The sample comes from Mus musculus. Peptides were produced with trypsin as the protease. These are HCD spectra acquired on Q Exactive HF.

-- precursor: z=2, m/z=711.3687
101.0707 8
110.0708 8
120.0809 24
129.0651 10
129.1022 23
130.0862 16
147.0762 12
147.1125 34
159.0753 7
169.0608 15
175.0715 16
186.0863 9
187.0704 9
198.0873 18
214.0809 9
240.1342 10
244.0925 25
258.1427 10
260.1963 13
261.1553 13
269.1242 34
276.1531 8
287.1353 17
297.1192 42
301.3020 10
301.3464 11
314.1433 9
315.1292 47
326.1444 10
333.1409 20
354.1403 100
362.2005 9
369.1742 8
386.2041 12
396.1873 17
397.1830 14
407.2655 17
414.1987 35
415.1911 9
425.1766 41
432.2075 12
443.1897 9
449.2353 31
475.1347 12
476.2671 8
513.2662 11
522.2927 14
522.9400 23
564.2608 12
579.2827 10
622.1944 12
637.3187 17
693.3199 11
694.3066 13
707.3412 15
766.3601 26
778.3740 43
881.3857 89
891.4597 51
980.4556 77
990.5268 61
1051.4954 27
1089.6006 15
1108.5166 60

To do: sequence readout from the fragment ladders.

The precursor is at m/z 711.3687, its charge is 2+, and its neutral mass is 1420.723 Da.

The y ions, taken from the C-terminus, build up from water plus a proton (19.018):
y1 147.1125: +128.0947 = K
y2 276.1531: +129.0406 = E
y4 476.2671: +200.1140 = a gap (could be L/I + S, or T + V, in either order)
y5 579.2827: +103.0156 = C
y6 707.3412: +128.0585 = Q
y7 778.3740: +71.0328 = A
y8 891.4597: +113.0857 = L/I
y9 990.5268: +99.0671 = V
y10 1089.6006: +99.0738 = V
Remainder from the last y ion to MH+: 332.13 = unidentified residues

Reading from the N-terminal end, the b series starts at a proton (1.007):
b2 175.0715: +174.0642 = a gap (could be A + C, or S + S, in either order)
b4 333.1409: +158.0694 = a gap (could be A + S, or G + T, in either order)
b5 432.2075: +99.0666 = V

The steps fix [gap 174.0642][gap 158.0694]VVLAQC[gap 200.1140]EK, where a mass stands for residues that they leave open. Read L as L or I.

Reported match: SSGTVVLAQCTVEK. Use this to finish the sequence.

SS weighs 174.064, for the gap of 174.0642.
GT weighs 158.069, for the gap of 158.0694.
TV weighs 200.116, for the gap of 200.1140.
Its calculated mass is 1420.723 Da, and the precursor gives 1420.723.

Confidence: high
Ions assigned: 101.0707 Imm-Q, 129.1022 y1-H2O, 130.0862 y1-NH3, 147.0762 a2, 147.1125 y1, 175.0715 b2, 214.0809 b3-H2O, 258.1427 y2-H2O, 276.1531 y2, 315.1292 b4-H2O, 333.1409 b4, 414.1987 b5-H2O, 432.2075 b5, 476.2671 y4, 513.2662 b6-H2O, 579.2827 y5, 707.3412 y6, 778.3740 y7, 891.4597 y8, 990.5268 y9, 1089.6006 y10
Another precursor seems to contribute: EGGAGAVDEDDFIK (2+), giving 187.0704 b2, 244.0925 b3, 260.1963 y2, 407.2655 y3, 443.1897 b6, 522.2927 y4, 637.3187 y5, 766.3601 y6, 881.3857 y7, 980.4556 y8, 1051.4954 y9, 1108.5166 y10